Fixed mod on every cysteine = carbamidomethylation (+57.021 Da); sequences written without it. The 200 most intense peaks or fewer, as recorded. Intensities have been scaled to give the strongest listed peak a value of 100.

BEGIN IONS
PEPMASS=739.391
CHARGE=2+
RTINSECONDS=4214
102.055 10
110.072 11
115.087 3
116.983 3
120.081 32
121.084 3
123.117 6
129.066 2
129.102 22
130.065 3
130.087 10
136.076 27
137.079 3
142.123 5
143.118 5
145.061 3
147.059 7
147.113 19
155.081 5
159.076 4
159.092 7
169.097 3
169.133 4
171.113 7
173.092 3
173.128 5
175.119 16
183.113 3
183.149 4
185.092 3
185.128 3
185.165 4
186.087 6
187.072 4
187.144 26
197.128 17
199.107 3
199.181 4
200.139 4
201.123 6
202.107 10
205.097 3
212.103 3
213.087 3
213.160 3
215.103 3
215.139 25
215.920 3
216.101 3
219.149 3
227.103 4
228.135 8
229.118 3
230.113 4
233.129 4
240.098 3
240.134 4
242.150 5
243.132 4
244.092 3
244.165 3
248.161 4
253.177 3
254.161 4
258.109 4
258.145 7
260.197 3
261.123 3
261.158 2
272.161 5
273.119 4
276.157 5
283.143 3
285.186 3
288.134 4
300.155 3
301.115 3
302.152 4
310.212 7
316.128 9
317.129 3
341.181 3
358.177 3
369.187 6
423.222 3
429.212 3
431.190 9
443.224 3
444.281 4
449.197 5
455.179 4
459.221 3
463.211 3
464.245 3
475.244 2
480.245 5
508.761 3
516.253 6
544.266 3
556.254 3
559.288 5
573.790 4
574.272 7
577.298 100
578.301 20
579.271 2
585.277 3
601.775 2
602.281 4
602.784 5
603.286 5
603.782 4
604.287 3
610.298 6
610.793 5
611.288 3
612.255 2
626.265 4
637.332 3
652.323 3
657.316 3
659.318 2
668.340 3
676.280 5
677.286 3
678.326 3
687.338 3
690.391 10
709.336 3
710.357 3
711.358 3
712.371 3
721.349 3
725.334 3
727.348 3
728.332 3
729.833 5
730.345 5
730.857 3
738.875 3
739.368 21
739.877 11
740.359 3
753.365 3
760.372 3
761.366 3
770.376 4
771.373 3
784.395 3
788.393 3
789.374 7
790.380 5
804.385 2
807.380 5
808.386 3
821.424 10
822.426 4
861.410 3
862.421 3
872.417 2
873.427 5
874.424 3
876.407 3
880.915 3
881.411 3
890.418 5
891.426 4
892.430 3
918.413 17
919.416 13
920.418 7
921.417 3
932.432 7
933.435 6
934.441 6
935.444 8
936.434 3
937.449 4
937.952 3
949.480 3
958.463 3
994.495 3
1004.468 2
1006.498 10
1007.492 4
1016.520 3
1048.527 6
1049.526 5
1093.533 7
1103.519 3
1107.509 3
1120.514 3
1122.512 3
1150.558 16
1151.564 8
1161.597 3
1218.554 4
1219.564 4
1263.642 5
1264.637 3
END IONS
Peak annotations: 102.055 -> immonium E, 120.081 -> immonium F, 121.084 -> immonium F+i, 129.102 -> y1-H2O, 130.087 -> y1-NH3, 143.118 -> int. LG-CO, 145.061 -> int. GS, 147.113 -> y1, 155.081 -> int. PG, 171.113 -> int. LG, 186.087 -> int. GQ, 187.144 -> a2, 197.128 -> b2-H2O, 205.097 -> int. GF, 215.139 -> b2, 258.145 -> y2-H2O, 272.161 -> int. TLG, 273.119 -> int. SGQ, 276.157 -> y2, 302.152 -> int. PGF, 310.212 -> b3-H2O, 317.129 -> int. GQM, 423.222 -> y3, 431.190 -> int. PGFE, 475.244 -> y8²⁺, 480.245 -> y4, 559.288 -> y5-H2O, 577.298 -> y5, 578.301 -> y5+i, 788.393 -> b8, 821.424 -> y7, 822.426 -> y7+i, 949.480 -> y8, 1006.498 -> y9, 1093.533 -> y10, 1150.558 -> y11, 1151.564 -> y11+i, 1263.642 -> y12, 1264.637 -> y12+i
ID: LTLGSGQMIPGFEK, 99%
PTMs: none
Elemental formula: C66H108N16O20S
Calculated mass: 1476.7647 Da
Order not fixed by the main ion series: L1-T2

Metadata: Digested with trypsin. Fragmentation by HCD; spectra measured on Q Exactive HF-X.